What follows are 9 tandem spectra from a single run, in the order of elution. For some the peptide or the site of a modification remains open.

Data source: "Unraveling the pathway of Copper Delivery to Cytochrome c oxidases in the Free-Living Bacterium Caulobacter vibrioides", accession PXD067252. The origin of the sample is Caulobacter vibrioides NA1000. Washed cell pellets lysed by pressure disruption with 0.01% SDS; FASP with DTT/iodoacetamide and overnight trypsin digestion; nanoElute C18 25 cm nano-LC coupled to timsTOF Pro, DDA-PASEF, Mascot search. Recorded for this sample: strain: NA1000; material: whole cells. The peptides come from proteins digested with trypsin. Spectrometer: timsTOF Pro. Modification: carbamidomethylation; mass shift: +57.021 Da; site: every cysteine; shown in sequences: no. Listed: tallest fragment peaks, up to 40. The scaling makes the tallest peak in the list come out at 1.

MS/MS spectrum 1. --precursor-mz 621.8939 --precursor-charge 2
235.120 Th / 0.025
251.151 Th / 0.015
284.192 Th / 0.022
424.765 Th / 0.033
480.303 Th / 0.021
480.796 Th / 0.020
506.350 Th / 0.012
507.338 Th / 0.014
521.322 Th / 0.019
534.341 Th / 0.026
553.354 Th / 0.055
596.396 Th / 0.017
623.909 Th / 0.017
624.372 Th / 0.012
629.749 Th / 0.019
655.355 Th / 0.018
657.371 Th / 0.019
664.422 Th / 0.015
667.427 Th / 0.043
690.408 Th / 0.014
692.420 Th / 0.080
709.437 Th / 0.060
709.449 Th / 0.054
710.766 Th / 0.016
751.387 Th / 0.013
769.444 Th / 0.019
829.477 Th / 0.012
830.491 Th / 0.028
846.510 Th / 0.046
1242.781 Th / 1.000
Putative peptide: ALVIHPARPLR
Reliability: strong, 90%
PTMs: none | Molecular formula: C57H99N19O12 | Share of listed intensity explained: 72%
Fragment annotation: {"1242.781": "precursor", "692.420": "y(6)-NH3", "709.449": "y(6)", "846.510": "y(7)", "534.341": "b(5)", "480.303": "y(8)²⁺", "521.322": "y(9)-NH3²⁺", "506.350": "a(5)", "829.477": "y(7)-NH3"}

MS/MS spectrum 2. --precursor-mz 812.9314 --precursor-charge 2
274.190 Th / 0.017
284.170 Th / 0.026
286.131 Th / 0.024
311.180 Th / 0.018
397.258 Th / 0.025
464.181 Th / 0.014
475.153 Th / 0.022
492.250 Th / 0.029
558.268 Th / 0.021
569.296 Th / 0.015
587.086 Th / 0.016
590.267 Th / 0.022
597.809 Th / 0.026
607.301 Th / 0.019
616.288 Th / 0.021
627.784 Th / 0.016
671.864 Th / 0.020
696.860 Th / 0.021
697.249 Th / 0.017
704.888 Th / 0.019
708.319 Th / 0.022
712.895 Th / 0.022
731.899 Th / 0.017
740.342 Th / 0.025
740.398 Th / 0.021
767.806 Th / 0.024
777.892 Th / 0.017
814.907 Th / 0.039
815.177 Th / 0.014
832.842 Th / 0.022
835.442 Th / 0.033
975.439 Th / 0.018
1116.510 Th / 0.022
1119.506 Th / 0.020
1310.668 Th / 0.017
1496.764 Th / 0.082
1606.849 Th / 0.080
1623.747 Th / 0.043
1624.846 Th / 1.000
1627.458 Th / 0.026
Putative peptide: AEQMREEQLLLHK
Reliability: strong, 90%
PTMs: none | Molecular formula: C69H117N21O22S | Share of listed intensity explained: 57%
Fragment annotation: {"1624.846": "precursor", "284.170": "y(2)", "397.258": "y(3)", "712.895": "y(11)²⁺", "558.268": "b(9)²⁺", "616.288": "b(5)"}

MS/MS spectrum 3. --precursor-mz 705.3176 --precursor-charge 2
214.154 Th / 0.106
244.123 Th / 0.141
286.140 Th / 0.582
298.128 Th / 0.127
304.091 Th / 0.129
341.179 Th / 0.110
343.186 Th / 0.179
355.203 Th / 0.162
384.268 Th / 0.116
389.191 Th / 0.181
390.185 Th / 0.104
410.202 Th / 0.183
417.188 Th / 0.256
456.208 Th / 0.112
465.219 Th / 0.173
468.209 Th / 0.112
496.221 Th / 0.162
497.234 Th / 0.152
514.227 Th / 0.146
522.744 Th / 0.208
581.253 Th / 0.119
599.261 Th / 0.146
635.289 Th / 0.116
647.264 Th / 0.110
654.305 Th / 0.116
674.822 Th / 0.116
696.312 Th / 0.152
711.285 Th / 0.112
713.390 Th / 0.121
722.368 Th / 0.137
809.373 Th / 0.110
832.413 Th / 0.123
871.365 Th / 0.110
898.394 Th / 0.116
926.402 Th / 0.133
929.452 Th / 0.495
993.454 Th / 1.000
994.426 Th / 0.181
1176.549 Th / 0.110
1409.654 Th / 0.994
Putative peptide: LGDMPSVESM(+15.99)AEK
Reliability: strong, 90%
PTMs: oxidation on M10 | Molecular formula: C57H96N14O23S2 | Share of listed intensity explained: 35%
Fragment annotation: {"993.454": "y(9)", "286.140": "b(3)", "417.188": "b(4)", "496.221": "b(5)-H2O", "497.234": "y(9)²⁺", "696.312": "precursor-H2O²⁺", "514.227": "b(5)", "581.253": "y(5)", "898.394": "b(9)-H2O", "809.373": "y(7)"}

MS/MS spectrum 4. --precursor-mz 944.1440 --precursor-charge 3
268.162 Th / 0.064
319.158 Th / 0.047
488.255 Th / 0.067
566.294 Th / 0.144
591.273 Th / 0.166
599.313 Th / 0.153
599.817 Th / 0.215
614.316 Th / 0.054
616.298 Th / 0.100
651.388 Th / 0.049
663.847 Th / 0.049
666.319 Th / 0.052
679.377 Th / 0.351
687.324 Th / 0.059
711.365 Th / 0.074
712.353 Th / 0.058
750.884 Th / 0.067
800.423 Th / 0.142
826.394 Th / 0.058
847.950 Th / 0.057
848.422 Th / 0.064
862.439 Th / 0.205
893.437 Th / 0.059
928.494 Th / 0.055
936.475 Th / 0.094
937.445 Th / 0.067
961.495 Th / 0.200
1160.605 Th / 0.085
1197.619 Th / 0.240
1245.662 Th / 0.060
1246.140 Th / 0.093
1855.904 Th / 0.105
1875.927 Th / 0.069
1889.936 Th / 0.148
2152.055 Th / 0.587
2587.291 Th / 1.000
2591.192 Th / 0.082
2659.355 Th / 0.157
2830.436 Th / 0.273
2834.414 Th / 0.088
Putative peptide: TAAPPQIPSDGTPVATEPTAQSVSHVSGK
Reliability: strong, 90%
PTMs: none | Molecular formula: C121H196N34O44 | Share of listed intensity explained: 58%
Fragment annotation: {"2587.291": "y(26)", "2152.055": "y(22)", "679.377": "b(7)", "2830.436": "precursor", "1197.619": "y(12)", "599.817": "y(12)²⁺+i", "599.313": "y(12)²⁺", "566.294": "b(6)", "800.423": "y(8)", "847.950": "y(17)²⁺", "928.494": "y(9)", "614.316": "y(6)", "663.847": "y(13)²⁺"}

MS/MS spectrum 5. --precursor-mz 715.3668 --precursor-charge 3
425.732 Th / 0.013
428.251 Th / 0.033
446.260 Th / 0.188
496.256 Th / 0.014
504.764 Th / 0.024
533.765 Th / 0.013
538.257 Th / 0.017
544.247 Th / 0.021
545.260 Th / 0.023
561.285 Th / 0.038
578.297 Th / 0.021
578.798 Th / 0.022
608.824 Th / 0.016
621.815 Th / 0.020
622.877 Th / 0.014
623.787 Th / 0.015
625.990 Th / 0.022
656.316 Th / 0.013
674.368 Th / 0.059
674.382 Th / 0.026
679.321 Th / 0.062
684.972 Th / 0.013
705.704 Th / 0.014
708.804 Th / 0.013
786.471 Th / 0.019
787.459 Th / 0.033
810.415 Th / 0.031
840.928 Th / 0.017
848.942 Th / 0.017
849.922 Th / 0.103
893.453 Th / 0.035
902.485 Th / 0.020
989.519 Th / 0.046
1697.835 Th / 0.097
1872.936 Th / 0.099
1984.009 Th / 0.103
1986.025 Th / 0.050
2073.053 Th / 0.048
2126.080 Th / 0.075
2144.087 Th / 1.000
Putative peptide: ASLSADHKPTFSDLLDPTTK
Reliability: very strong, 99%
PTMs: none | Molecular formula: C94H150N24O33 | Share of listed intensity explained: 83%
Fragment annotation: {"2144.087": "precursor", "446.260": "y(4)", "849.922": "b(16)²⁺", "1872.936": "y(17)", "1697.835": "y(15)-NH3", "679.321": "b(13)²⁺", "674.368": "y(6)", "1986.025": "y(18)", "2073.053": "y(19)", "989.519": "y(9)", "561.285": "y(5)", "893.453": "y(16)²⁺", "787.459": "y(7)", "428.251": "y(4)-H2O", "810.415": "b(8)", "504.764": "b(10)²⁺", "545.260": "b(6)", "578.798": "b(11)²⁺+i", "578.297": "b(11)²⁺", "621.815": "b(12)²⁺", "902.485": "y(8)", "848.942": "y(15)-H2O²⁺", "840.928": "b(16)-H2O²⁺"}

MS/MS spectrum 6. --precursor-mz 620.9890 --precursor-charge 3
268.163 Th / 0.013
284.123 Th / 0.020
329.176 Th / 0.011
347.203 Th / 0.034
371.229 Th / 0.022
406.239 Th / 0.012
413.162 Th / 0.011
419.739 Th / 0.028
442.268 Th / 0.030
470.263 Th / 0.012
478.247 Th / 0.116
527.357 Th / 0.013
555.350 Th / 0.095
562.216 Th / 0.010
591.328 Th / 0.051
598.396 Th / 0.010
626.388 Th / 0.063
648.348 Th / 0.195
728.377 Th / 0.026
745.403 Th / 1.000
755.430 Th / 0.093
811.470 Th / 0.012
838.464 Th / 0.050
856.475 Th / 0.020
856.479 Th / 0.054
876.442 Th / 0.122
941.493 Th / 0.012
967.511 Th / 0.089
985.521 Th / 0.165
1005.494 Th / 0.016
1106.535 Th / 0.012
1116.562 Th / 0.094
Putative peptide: KEIAIAETEMPGLMATR
Reliability: very strong, 99%
PTMs: none | Molecular formula: C79H137N21O26S2 | Share of listed intensity explained: 95%
Fragment annotation: {"745.403": "y(7)", "648.348": "y(6)", "985.521": "b(9)", "876.442": "y(8)", "478.247": "y(4)", "555.350": "b(5)", "1116.562": "b(10)", "755.430": "b(7)", "967.511": "b(9)-H2O", "626.388": "b(6)", "856.479": "b(8)", "591.328": "y(5)", "838.464": "b(8)-H2O", "347.203": "y(3)", "442.268": "b(4)", "419.739": "b(8)-H2O²⁺", "728.377": "y(7)-NH3", "371.229": "b(3)", "1005.494": "y(9)", "527.357": "a(5)", "1106.535": "y(10)", "598.396": "a(6)"}

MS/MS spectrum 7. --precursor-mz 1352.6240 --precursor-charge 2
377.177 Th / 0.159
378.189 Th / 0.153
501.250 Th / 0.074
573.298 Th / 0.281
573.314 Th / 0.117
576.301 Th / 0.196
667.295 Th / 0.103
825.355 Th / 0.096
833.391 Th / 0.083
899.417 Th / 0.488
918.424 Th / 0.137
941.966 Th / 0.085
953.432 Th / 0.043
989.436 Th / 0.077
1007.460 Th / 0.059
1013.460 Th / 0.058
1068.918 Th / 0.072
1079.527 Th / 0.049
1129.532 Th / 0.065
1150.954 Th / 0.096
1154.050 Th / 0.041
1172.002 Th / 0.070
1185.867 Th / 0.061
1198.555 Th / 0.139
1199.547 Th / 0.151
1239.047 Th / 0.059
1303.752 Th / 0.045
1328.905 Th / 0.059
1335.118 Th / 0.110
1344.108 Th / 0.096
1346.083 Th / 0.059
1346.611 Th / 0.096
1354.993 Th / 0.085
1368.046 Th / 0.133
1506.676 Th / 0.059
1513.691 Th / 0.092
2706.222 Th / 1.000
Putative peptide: DGVETYGTIAANQWAGGNPDNPVDSR
Reliability: weak, 60%
Not ruled out: anything else, weak, 40%
Fragment annotation: {"899.417": "y(8)", "573.298": "y(5)", "377.177": "y(3)", "1198.555": "y(12)", "918.424": "b(9)-H2O", "1344.108": "precursor-NH3²⁺", "1007.460": "b(10)", "1506.676": "b(14)", "1013.460": "y(9)"}

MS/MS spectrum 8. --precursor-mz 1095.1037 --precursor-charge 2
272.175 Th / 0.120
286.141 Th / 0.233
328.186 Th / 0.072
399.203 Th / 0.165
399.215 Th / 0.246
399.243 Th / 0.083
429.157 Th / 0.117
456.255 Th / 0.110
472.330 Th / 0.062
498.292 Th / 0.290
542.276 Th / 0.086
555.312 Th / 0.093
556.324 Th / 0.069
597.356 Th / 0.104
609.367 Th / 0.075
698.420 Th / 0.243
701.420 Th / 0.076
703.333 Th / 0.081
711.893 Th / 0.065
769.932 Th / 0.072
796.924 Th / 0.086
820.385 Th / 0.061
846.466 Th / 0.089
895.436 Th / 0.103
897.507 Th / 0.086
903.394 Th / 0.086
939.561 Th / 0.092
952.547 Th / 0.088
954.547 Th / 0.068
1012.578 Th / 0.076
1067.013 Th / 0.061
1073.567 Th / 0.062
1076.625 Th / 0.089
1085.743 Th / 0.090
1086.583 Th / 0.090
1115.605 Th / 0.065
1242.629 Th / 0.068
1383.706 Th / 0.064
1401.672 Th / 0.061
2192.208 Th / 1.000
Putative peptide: AVDLVVGPQAYHQLPELIAR
Reliability: strong, 90%
PTMs: none | Molecular formula: C100H161N27O28 | Share of listed intensity explained: 33%
Fragment annotation: {"498.292": "b(5)", "698.420": "y(6)", "286.141": "b(3)", "597.356": "b(6)", "939.561": "y(8)", "1086.583": "precursor-NH3²⁺", "846.466": "y(15)²⁺", "1076.625": "y(9)", "952.547": "y(17)²⁺", "542.276": "internal YHQL", "796.924": "y(14)²⁺", "328.186": "internal VDL", "472.330": "y(4)"}

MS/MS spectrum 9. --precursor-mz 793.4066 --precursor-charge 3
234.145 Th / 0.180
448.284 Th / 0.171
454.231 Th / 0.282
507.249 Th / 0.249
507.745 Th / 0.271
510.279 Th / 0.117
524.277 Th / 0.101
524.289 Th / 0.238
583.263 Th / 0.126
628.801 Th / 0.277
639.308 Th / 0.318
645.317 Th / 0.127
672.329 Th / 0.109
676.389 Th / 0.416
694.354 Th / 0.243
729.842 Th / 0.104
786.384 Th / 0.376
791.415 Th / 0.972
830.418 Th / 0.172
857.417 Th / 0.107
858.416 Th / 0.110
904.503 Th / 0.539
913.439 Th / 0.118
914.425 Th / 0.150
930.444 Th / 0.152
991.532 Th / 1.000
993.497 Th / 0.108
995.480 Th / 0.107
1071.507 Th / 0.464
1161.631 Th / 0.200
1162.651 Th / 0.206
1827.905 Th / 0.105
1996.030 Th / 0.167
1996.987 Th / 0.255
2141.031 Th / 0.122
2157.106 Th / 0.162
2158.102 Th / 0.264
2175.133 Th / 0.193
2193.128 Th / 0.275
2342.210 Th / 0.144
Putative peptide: ANPQLDFAGTTTGLSIDVETLSK
Reliability: very strong, 99%
PTMs: none | Molecular formula: C103H168N26O38 | Share of listed intensity explained: 58%
Fragment annotation: {"991.532": "y(9)", "791.415": "y(7)", "904.503": "y(8)", "676.389": "y(6)", "786.384": "b(7)", "639.308": "b(6)", "454.231": "internal PQLD", "2193.128": "y(21)", "507.249": "b(5)-NH3", "1161.631": "y(11)", "2175.133": "y(21)-H2O", "234.145": "y(2)", "448.284": "y(4)", "914.425": "b(9)", "858.416": "b(8)+i", "857.417": "b(8)", "524.277": "b(5)"}